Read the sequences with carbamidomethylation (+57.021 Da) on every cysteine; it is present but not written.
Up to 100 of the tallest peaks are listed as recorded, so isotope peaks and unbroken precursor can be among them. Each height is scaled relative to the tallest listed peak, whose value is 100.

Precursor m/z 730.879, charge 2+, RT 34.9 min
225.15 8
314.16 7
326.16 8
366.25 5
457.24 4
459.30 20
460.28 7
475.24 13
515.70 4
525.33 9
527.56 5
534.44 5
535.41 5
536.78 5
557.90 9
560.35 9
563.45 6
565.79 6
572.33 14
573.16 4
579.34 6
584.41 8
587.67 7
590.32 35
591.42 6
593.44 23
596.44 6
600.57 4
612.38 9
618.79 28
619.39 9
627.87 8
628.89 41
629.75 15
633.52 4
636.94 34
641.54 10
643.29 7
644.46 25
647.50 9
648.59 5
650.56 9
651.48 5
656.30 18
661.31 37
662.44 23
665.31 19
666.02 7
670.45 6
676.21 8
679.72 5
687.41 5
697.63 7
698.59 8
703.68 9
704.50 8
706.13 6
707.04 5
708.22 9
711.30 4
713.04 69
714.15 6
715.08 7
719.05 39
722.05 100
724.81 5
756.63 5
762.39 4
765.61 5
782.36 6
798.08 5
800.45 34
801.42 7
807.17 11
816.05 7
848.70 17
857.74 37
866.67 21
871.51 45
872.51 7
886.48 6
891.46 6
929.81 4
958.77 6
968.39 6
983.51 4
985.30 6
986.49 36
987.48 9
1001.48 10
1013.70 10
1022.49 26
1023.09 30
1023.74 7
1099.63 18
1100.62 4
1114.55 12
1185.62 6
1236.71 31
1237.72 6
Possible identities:
1. HSHIDAPKDIASGL | 0.99
Mods: none; Elemental formula: C63H101N19O21; Cleavages seen: 11 of 13; Protein's organism: Homo sapiens; Stretches of unproven order: H1-S2, P7-K8
Marked peaks: 722.05 is p-H2O^2 | 871.51 is y9 | 661.31 is b6 | 986.49 is y10 | 590.32 is b5 | 800.45 is y8 | 636.94 is b12^2 | 1236.71 is y12 | 618.79 is y12^2 | 593.44 is b11^2 | 665.31 is b13^2 | 1099.63 is y11 | 572.33 is b5-H2O | 475.24 is b4 | 1114.55 is b10 | 1001.48 is b9 | 987.48 is y10 13C | 557.90 is b10^2 | 225.15 is b2 | 460.28 is y5 | 801.42 is y8 13C | 872.51 is y9 13C | 643.29 is b6-H2O | 886.48 is b8 | 1185.62 is b11 | 782.36 is y8-H2O | 591.42 is b5 13C | 1237.72 is y12 13C | 457.24 is b4-H2O | 573.16 is b5-H2O 13C | 1100.62 is y11 13C | 983.51 is b9-H2O

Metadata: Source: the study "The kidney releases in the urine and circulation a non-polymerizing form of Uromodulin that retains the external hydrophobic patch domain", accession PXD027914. Source organism: Homo sapiens. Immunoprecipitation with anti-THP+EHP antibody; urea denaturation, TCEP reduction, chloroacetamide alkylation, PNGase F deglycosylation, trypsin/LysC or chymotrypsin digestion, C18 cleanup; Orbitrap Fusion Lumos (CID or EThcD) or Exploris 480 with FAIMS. Sample details: method: Orbitrap Fusion Lumos, chymotrypsin digest, CID. Digestion of the proteins employed chymotrypsin. For these spectra the fragmentation method was CID. Fragment m/z values are accurate only to about 0.5.